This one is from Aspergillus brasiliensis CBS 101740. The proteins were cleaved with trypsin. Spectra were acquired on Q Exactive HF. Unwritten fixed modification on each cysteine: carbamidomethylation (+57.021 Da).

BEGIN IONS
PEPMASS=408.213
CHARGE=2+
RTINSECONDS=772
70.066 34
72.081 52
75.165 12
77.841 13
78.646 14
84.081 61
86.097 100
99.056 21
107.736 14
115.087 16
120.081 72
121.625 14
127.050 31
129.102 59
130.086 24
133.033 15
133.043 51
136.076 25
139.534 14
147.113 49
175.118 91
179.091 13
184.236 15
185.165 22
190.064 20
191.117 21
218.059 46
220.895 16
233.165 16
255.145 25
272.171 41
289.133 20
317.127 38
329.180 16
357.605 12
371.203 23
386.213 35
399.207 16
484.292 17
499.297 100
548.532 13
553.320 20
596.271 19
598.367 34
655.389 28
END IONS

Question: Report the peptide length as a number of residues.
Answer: It has 7 residues.

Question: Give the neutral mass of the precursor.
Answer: A neutral mass of 814.411 Da follows from (m/z − 1.00728) × 2.

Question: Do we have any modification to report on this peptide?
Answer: None to report.

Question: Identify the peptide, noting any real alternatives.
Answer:
- CGVINPR (99%)

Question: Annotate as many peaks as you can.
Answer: imm P 70.066; imm V 72.081; imm L/I 86.097; a1 133.043; y1 175.118; a2 190.064; b2 218.059; y2-NH3 255.145; y2 272.171; a3 289.133; b3 317.127; y3 386.213; precursor-H2O++ 399.207; y4 499.297; y5 598.367; y6 655.389

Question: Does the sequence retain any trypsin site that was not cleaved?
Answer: None.

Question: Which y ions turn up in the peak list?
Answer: y1, y2, y3, y4, y5 and y6.

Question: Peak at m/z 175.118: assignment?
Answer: mz=175.118; ion=y1; description=the last residue (R), charge 1+